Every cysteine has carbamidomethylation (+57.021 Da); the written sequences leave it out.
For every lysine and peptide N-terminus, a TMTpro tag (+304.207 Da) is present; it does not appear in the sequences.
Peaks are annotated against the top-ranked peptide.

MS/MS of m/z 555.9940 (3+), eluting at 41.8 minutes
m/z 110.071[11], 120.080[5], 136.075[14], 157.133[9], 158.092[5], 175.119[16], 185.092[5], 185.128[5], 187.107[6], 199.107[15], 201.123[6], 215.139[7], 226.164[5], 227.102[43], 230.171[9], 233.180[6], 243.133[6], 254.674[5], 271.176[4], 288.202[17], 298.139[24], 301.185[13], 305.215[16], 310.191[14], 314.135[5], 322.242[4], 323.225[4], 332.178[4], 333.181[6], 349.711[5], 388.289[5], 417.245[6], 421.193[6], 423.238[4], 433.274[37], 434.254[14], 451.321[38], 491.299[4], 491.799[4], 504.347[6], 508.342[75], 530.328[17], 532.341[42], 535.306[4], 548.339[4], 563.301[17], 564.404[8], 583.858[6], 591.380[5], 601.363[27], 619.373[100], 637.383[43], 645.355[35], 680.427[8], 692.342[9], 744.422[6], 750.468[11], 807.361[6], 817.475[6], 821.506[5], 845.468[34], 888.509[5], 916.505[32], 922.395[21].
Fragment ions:
y1 +K 451.321
y1^2+ 226.164
y2 +G 508.342
y2^2+ 254.674
y3 +E 637.383
y4 +L 750.468
y5 +A 821.506
b1 +Q 433.274
b2 +V 532.341
b3 +S 619.373
b5 +PE 845.468
b6 +A 916.505
y3-H2O^2+ 310.191
b3-H2O 601.363
a2 504.347
a3 591.380
a5 817.475
a6 888.509
AL-CO internal 157.133
SP internal 185.092
AL internal 185.128
VS internal 187.107
PE-CO internal 199.107
LE-CO internal 215.139
PE internal 227.102
LE internal 243.133
PEA internal 298.139
SPE internal 314.135
tag ion 305.215
Top candidate: QVSPEALEGK
Certainty: 0.99
Other candidates: none in contention
Modifications: only the fixed ones
Error: +0.4 ppm
Explained intensity: 67%
Backbone bonds with an ion: 8 of 9
Protein's organism: Homo sapiens
Precursor neutral mass: 1664.960 Da
Order not shown by the fragments: P4-E5

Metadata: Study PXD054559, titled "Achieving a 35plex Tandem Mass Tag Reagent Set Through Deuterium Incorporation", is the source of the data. Organism: Homo sapiens. The sample: material: cells. enzyme=trypsin. Precursor fragmentation: HCD.